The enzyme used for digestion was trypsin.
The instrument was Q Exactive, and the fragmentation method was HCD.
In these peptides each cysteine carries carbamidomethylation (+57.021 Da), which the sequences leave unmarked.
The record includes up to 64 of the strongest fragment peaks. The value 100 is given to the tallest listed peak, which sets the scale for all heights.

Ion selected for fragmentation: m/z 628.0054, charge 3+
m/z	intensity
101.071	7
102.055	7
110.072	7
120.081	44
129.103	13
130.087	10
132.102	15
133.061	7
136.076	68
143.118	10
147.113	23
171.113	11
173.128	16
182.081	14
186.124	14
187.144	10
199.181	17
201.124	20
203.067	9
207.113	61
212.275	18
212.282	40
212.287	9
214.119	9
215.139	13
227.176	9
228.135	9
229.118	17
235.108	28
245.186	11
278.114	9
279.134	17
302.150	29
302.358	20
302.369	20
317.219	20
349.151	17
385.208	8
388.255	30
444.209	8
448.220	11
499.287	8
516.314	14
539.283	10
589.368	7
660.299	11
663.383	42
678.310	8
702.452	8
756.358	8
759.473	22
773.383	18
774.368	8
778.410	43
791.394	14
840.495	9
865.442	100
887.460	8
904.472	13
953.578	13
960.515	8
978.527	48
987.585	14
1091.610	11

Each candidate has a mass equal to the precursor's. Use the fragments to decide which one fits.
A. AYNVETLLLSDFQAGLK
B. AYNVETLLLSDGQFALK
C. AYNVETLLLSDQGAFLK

A
Ion types: b and y; matched: 15 for A, 12 for B and 12 for C.

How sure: high, 99%
Identified fragments: 865.44 [y8+], 136.08 [Imm-Y], 207.11 [a2+], 978.53 [y9+], 120.08 [Imm-F], 778.41 [y7+], 663.38 [y6+], 388.26 [y4+], 235.11 [b2+], 147.11 [y1+], 201.12 [int LS], 317.22 [y3+], 773.38 [b7-H2O+], 199.18 [int LL-CO], 349.15 [b3+], 229.12 [int VE], 173.13 [int LS-CO], 516.31 [y5+], 791.39 [b7+], 186.12 [int NV-CO], 904.47 [b8+], 215.14 [int TL], 129.10 [y1-H2O+], 1091.61 [y10+], 171.11 [int GL], 660.30 [b6-H2O+], 448.22 [b4+], 130.09 [y1-NH3+], 187.14 [int TL-CO], 143.12 [int GL-CO], 227.18 [int LL], 214.12 [int NV], 203.07 [int SD], 278.11 [int YN], 678.31 [b6+], 499.29 [y5-NH3+], 774.37 [b7-NH3+], 444.21 [int NVET], 960.52 [y9-H2O+], 102.06 [Imm-E], 101.07 [Imm-Q]